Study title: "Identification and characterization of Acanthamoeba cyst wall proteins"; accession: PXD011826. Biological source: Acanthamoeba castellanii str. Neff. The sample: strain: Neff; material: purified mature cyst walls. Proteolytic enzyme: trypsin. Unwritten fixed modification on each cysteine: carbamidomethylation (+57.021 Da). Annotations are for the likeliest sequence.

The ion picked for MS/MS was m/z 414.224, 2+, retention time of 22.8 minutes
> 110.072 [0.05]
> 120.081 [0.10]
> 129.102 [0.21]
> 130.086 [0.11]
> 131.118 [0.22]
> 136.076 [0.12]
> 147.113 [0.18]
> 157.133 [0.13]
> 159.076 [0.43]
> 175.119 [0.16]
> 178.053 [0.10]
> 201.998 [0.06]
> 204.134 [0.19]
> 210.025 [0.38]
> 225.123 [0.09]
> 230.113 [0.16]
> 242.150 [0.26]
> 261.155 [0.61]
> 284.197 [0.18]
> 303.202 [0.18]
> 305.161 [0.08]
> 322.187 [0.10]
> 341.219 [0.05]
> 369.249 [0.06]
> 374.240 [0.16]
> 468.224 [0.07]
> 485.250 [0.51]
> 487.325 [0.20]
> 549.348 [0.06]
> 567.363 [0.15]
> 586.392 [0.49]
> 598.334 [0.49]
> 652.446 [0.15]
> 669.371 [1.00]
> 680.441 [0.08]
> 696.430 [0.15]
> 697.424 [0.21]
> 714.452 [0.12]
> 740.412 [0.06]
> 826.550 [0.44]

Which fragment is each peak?
175.119 y1 +R, 322.187 y2 +F, 485.250 y3 +Y, 598.334 y4 +L, 669.371 y5 +A, 740.412 y6 +A, 159.076 b2 +SA, 230.113 b3 +A, 305.161 y2-NH3, 468.224 y3-NH3, 120.081 F immonium, 136.076 Y immonium

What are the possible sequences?
SAALYFR 99%

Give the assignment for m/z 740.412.
The ion at m/z 740.412 is y6, corresponding to the last 6 residues (AALYFR), charge 1+.

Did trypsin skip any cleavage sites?
Missed cleavages: none.

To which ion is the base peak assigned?
For m/z 669.371, the assignment is y5: the last 5 residues (ALYFR), charge 1+.

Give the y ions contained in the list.
y1, y2, y3, y4, y5 and y6.